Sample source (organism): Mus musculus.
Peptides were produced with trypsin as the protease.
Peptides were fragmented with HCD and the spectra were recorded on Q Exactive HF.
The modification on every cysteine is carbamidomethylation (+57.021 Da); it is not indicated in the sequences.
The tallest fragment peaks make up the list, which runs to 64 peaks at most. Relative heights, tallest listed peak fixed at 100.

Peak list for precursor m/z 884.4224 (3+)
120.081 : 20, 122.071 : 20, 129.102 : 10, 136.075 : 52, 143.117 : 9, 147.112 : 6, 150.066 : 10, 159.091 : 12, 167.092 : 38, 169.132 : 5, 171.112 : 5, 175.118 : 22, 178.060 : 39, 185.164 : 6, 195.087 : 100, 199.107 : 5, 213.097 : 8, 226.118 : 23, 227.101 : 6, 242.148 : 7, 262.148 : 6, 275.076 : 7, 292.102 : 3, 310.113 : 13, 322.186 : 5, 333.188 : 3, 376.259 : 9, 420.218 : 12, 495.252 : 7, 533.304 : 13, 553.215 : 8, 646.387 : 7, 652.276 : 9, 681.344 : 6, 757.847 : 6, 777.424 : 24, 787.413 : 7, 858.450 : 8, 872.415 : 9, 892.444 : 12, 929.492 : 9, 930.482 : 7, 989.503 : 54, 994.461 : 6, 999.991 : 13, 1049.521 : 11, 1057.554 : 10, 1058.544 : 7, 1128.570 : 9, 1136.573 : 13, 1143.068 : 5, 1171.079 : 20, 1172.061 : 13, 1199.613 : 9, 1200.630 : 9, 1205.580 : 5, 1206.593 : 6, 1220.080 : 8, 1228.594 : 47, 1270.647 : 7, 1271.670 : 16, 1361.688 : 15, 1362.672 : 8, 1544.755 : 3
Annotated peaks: no assignments
Putative IDs: unidentified
Precursor neutral mass: 2650.245 Da